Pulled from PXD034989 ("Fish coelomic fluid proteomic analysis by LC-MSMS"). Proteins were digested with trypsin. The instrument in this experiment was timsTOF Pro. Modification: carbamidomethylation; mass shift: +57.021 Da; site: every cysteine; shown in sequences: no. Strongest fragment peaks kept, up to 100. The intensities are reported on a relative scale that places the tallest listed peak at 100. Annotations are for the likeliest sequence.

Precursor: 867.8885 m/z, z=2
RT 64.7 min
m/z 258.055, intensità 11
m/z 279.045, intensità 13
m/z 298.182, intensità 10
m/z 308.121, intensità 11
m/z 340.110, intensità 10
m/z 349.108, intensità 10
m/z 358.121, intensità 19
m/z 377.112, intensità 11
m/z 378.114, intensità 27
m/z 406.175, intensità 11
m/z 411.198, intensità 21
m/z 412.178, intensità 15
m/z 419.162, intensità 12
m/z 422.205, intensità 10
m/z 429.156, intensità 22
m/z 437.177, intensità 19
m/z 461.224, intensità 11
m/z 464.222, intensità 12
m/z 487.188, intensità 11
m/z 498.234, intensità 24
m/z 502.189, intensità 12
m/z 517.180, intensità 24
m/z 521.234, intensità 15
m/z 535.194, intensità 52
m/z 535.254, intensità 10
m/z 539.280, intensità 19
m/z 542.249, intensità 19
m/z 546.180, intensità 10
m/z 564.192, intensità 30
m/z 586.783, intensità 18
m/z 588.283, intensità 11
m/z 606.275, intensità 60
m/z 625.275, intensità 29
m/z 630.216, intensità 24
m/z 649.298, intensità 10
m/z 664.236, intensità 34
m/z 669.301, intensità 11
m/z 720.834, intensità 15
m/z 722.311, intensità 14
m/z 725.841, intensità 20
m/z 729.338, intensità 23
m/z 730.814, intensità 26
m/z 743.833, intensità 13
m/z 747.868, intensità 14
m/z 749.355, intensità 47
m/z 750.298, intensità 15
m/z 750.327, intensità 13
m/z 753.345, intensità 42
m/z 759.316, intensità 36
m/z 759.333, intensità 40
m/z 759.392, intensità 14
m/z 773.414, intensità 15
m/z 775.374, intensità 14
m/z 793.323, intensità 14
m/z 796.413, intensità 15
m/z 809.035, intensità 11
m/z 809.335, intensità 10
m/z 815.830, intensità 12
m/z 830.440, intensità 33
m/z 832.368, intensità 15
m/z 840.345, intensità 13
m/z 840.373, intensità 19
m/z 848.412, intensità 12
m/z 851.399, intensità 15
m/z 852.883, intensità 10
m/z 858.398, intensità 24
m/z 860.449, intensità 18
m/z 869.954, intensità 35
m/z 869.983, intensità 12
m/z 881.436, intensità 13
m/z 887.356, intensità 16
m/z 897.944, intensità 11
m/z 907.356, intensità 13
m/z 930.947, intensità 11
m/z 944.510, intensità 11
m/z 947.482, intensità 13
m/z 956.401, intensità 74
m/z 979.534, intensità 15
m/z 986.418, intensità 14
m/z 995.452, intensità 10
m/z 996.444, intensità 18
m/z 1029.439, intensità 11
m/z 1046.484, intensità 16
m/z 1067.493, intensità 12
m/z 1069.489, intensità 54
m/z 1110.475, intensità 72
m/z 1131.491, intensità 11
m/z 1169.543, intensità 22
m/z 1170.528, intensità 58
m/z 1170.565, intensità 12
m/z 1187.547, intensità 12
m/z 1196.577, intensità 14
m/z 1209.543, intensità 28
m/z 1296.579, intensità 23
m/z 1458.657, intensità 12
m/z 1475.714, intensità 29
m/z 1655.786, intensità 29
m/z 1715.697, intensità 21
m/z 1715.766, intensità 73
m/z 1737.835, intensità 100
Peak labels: y4 at 464.222 | y5 +G at 521.234 | y7 +EV at 749.355 | y8 +V at 848.412 | y9 +M[+15.9949] at 995.452 | y9++ at 498.234 | y10 +D at 1110.475 | y11 +V at 1209.543 | y12 +S at 1296.579 | y15++ +FGY at 832.368 | b8 at 887.356 | b9 +V at 986.418 | y10-CH4SO at 1046.484 | y14-NH3++ at 750.327 | b7-H2O at 722.311
Rank 1: AFGYSVDM[+15.9949]VEVGMEGK, probability 0.90
Calculated mass: 1733.7641 Da | Precursor mass error: -0.9 ppm | Bonds covered: 9 of 15 | Order not shown by the fragments: F2-Y4, E10-V11, M13-K16